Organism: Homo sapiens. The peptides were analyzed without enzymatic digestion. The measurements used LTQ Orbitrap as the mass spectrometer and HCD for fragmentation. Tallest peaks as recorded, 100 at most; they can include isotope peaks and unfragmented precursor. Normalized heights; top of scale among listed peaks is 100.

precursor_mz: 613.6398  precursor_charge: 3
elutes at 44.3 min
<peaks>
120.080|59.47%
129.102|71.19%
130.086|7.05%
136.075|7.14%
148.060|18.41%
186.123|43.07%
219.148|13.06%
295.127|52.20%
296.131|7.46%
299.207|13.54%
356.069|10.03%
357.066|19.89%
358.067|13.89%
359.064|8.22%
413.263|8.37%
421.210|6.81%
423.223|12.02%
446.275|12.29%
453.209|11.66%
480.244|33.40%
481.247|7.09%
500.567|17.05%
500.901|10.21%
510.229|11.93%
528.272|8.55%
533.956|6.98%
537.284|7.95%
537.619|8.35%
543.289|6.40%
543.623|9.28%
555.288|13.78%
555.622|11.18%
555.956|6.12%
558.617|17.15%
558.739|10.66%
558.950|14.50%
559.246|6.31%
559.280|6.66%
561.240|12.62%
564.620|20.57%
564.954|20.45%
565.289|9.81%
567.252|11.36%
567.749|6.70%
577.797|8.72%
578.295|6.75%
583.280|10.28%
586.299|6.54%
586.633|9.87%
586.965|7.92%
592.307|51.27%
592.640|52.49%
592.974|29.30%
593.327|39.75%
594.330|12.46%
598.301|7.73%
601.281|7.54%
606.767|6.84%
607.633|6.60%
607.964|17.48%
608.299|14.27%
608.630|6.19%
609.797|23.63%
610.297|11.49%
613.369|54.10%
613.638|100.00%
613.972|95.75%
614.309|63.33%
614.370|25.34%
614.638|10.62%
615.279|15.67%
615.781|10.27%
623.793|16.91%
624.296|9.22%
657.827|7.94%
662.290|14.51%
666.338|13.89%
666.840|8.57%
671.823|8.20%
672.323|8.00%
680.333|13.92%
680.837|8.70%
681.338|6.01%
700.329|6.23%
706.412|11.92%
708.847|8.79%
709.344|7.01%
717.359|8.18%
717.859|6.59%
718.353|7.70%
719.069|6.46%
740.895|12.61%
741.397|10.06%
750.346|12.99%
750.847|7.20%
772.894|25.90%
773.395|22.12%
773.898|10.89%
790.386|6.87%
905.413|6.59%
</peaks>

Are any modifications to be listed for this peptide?
Yes. Reportable: oxidation on M5.

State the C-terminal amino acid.
Glutamate (E).

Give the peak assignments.
148.060 y1 | 295.127 y2 | 423.223 y3 | 480.244 y4 | 593.327 y5 | 706.412 y6 | 561.240 b5 | 662.290 b6 | 790.386 b7 | 905.413 b8 | 453.209 b8(2+) | 510.229 b9(2+) | 567.252 b10(2+) | 623.793 b11(2+) | 680.333 b12(2+) | 708.847 b13(2+) | 772.894 b14(2+) | 558.739 b10-NH3(2+) | 615.279 b11-NH3(2+) | 671.823 b12-NH3(2+) | 700.329 b13-NH3(2+) | 592.307 p-CH4SO(3+) | 607.633 p-H2O(3+) | 607.964 p-NH3(3+) | 613.638 p(3+) | 186.123 int(GK) | 299.207 int(LGK) | 446.275 int(LGKF) | 120.080 F immonium | 296.131 y2 iso1 | 481.247 y4 iso1 | 567.749 b10(2+) iso1 | 592.640 p-CH4SO(3+) iso1 | 592.974 p-CH4SO(3+) iso2 | 594.330 y5 iso1 | 608.299 p-NH3(3+) iso1 | 608.630 p-NH3(3+) iso2 | 613.972 p(3+) iso1 | 614.309 p(3+) iso2 | 615.781 b11-NH3(2+) iso1 | 624.296 b11(2+) iso1 | 672.323 b12-NH3(2+) iso1 | 680.837 b12(2+) iso1 | 681.338 b12(2+) iso2 | 709.344 b13(2+) iso1 | 773.395 b14(2+) iso1 | 773.898 b14(2+) iso2

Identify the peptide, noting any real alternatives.
1. GERAM[Oxidation]TKDNNLLGKFE | 99%

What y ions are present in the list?
y1, y2, y3, y4, y5 and y6.

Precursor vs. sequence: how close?
The computed m/z is 613.6404; the error is therefore -0.9 ppm.

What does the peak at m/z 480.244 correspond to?
Assignment for m/z 480.244: y4, i.e. the last 4 residues (GKFE), charge 1+.